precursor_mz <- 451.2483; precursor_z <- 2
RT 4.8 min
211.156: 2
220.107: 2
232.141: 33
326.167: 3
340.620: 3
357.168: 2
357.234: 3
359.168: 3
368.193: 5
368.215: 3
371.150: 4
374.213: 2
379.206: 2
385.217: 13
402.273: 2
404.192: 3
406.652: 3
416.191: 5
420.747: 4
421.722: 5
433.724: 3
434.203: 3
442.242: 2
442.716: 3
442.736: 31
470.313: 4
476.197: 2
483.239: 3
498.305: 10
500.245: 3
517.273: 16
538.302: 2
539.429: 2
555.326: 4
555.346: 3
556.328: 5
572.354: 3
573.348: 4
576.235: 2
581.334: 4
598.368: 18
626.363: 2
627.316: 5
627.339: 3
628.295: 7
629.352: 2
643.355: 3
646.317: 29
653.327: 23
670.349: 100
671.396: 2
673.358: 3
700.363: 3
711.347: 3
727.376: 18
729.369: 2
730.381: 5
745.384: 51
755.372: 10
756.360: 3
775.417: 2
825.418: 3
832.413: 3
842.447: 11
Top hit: RVELGDGR
Conf.: 99%
Chemical formula: C36H64N14O13; Calculated mass: 900.4777 Da; Mass error: +4.8 ppm; Matched intensity: 66%; Observed mass: 900.482 Da; Order taken from the database: none
Peak labels: y2 at 232.141 | y4 at 404.192 | y5 at 517.273 | y6 at 646.317 | y7 at 745.384 | b3 at 385.217 | b4 at 498.305 | b5 at 555.326 | b6 at 670.349 | b7 at 727.376 | y5-NH3 at 500.245 | b3-NH3 at 368.193 | b5-NH3 at 538.302 | b6-NH3 at 653.327 | a4 at 470.313 | p-H2O++ at 442.242 | p-NH3++ at 442.736

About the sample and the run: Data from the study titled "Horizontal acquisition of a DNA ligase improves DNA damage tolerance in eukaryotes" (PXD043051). In terms of species, the sample is from Adineta vaga. Sample conditions: material: whole animal soluble protein extract. The protein sample was treated with trypsin for digestion. These spectra were measured on timsTOF Pro.